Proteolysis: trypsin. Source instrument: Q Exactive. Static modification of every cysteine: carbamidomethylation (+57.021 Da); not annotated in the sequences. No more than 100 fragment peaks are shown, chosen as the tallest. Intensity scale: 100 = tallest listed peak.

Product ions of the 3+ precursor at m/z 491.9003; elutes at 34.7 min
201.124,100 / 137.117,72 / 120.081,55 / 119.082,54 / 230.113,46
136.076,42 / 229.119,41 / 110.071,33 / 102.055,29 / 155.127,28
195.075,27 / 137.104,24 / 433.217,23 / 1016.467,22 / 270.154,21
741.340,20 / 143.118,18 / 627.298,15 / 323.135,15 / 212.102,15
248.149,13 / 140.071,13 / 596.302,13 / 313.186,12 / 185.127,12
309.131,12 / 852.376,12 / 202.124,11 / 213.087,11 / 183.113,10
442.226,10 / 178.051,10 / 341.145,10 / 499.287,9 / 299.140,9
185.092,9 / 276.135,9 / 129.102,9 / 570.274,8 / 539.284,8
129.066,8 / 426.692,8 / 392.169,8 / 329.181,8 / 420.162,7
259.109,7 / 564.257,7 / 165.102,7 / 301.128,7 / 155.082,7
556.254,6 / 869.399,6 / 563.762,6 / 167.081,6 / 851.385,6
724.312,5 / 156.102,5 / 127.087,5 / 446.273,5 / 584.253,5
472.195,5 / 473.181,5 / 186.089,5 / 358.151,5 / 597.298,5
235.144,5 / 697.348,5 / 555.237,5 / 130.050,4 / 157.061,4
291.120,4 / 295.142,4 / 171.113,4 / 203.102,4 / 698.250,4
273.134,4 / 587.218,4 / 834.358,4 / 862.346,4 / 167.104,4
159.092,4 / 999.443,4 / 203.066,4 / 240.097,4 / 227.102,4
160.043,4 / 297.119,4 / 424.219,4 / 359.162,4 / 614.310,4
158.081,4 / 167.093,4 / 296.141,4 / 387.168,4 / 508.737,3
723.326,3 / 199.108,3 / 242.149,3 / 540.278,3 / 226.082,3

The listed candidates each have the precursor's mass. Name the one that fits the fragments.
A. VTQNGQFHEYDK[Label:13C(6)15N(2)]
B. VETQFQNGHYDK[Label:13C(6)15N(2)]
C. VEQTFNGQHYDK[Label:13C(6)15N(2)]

Best fit: B
b and y ion matches: 5 for A, 10 for B and 8 for C.

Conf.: 99%
Assigned peaks: 155.127 y1+ | 270.154 y2+ | 433.217 y3+ | 570.274 y4+ | 627.298 y5+ | 741.340 y6+ | 869.399 y7+ | 1016.467 y8+ | 508.737 y8++ | 229.119 b2+ | 137.117 y1-H2O+ | 723.326 y6-H2O+ | 724.312 y6-NH3+ | 851.385 y7-H2O+ | 852.376 y7-NH3+ | 426.692 y7-NH3++ | 999.443 y8-NH3+ | 563.762 y9-H2O++ | 564.257 y9-NH3++ | 201.124 a2+ | 309.131 NGH internal | 358.151 GHY internal | 472.195 NGHY internal | 473.181 GHYD internal | 102.055 imm(E) | 110.071 imm(H) | 120.081 imm(F) | 136.076 imm(Y) | 202.124 a2+ M+1